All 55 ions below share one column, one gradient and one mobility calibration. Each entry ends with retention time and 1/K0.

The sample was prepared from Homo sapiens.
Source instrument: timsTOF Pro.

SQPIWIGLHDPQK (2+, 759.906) RT 51.0 min; 1/K0 = 1.079
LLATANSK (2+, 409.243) RT 29.6 min; 1/K0 = 0.793
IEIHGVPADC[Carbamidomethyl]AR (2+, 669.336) RT 34.4 min; 1/K0 = 0.973
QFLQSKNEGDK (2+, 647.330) RT 37.5 min; 1/K0 = 0.961
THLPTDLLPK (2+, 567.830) RT 51.8 min; 1/K0 = 0.951
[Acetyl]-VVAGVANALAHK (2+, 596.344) RT 56.3 min; 1/K0 = 0.940
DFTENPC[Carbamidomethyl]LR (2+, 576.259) RT 40.3 min; 1/K0 = 0.891
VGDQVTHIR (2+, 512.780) RT 21.4 min; 1/K0 = 0.854
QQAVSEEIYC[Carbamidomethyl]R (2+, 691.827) RT 34.8 min; 1/K0 = 0.977
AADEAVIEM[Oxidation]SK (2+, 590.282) RT 27.1 min; 1/K0 = 0.915
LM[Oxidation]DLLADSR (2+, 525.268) RT 43.2 min; 1/K0 = 0.879
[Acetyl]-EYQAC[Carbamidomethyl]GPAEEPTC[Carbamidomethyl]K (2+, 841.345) RT 35.8 min; 1/K0 = 1.039
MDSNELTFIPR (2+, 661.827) RT 62.6 min; 1/K0 = 0.945
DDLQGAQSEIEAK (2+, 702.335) RT 39.1 min; 1/K0 = 0.987
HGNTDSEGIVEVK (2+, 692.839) RT 25.9 min; 1/K0 = 0.971
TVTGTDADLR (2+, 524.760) RT 17.1 min; 1/K0 = 0.838
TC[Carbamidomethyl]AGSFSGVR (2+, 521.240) RT 25.7 min; 1/K0 = 0.852
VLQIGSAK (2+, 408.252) RT 26.9 min; 1/K0 = 0.767
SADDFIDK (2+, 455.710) RT 32.5 min; 1/K0 = 0.794
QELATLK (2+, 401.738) RT 25.9 min; 1/K0 = 0.799
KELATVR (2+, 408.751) RT 4.6 min; 1/K0 = 0.789
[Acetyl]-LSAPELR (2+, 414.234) RT 33.7 min; 1/K0 = 0.804
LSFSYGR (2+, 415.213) RT 39.1 min; 1/K0 = 0.784
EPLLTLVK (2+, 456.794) RT 57.6 min; 1/K0 = 0.820
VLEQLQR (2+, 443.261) RT 30.1 min; 1/K0 = 0.805
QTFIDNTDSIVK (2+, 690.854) RT 52.4 min; 1/K0 = 0.971
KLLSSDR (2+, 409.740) RT 3.9 min; 1/K0 = 0.794
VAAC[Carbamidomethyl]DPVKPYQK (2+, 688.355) RT 26.2 min; 1/K0 = 1.015
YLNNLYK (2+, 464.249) RT 35.9 min; 1/K0 = 0.839
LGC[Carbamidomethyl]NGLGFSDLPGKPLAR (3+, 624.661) RT 33.1 min; 1/K0 = 0.845
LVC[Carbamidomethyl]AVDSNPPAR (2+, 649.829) RT 31.7 min; 1/K0 = 0.936
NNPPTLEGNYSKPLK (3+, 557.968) RT 35.7 min; 1/K0 = 0.884
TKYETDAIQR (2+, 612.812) RT 20.7 min; 1/K0 = 0.945
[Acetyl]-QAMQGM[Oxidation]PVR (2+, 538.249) RT 21.7 min; 1/K0 = 0.869
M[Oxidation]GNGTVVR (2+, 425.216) RT 2.3 min; 1/K0 = 0.765
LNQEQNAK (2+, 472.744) RT 13.8 min; 1/K0 = 0.811
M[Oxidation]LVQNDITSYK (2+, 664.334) RT 40.9 min; 1/K0 = 0.969
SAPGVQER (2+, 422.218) RT 8.8 min; 1/K0 = 0.761
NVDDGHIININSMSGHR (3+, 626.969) RT 42.5 min; 1/K0 = 0.909
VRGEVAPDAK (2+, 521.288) RT 10.4 min; 1/K0 = 0.881
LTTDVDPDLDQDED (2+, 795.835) RT 55.2 min; 1/K0 = 1.017
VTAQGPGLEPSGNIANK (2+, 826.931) RT 38.6 min; 1/K0 = 1.052
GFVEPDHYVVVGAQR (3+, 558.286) RT 50.7 min; 1/K0 = 0.839
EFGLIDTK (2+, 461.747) RT 49.2 min; 1/K0 = 0.823
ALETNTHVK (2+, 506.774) RT 11.4 min; 1/K0 = 0.857
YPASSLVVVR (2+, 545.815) RT 47.7 min; 1/K0 = 0.876
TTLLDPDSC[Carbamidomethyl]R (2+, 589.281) RT 38.1 min; 1/K0 = 0.907
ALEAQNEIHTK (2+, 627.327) RT 22.3 min; 1/K0 = 0.952
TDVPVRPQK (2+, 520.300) RT 19.1 min; 1/K0 = 0.866
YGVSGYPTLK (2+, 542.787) RT 44.0 min; 1/K0 = 0.870
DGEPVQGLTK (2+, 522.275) RT 31.5 min; 1/K0 = 0.830
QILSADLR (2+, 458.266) RT 40.8 min; 1/K0 = 0.826
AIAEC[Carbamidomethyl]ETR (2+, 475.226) RT 14.2 min; 1/K0 = 0.809
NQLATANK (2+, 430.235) RT 2.0 min; 1/K0 = 0.791
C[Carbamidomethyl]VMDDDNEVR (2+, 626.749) RT 28.3 min; 1/K0 = 0.923